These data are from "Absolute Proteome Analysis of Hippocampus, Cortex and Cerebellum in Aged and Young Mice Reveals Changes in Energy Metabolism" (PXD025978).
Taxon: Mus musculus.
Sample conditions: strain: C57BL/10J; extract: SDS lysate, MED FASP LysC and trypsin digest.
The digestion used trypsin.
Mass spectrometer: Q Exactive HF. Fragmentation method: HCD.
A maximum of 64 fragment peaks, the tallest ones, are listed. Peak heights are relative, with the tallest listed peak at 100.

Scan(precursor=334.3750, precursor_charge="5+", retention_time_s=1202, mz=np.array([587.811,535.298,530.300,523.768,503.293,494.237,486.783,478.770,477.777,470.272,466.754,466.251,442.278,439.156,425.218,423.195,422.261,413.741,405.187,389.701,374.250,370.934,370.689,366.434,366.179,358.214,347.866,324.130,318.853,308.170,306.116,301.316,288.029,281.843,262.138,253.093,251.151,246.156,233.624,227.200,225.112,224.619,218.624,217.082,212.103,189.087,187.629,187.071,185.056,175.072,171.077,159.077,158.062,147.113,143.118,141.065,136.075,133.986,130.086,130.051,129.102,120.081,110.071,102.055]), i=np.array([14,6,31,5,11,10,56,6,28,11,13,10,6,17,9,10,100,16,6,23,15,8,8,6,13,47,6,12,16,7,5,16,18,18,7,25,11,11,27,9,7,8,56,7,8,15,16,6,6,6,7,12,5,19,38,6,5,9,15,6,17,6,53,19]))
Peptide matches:
1) GIHDADSEARIEARK	confident
Calculated monoisotopic mass: 1666.8387 Da
Mass error: -0.0 ppm
Share of listed intensity explained: 60%
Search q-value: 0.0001
Protein's organism: Mus musculus
Neutral mass: 1666.839 Da
Stretches of unproven order: G1-H3, A9-I11, A13-R14
Peak annotations:
- imm(E), 102.055
- imm(H), 110.071
- y1-H2O, 129.102
- y1-NH3, 130.086
- a2, 143.118
- y1, 147.113
- internal-DA-CO, 159.077
- internal-DA, 187.071
- y3++, 187.629
- internal-SE-CO, 189.087
- b4++, 212.103
- internal-SE, 217.082
- internal-IH, 251.151
- internal-HD, 253.093
- y7+++, 281.843
- b3, 308.170
- internal-HDA, 324.130
- internal-IHD, 366.179
- y3, 374.250
- b4-H2O, 405.187
- y7++, 422.261
- b4, 423.195
- internal-HDAD, 439.156
- internal-EARI, 470.272
- y8-H2O++, 477.777
- y8++, 486.783
- b5, 494.237
- y4, 503.293
- y9++, 530.300
- y10++, 587.811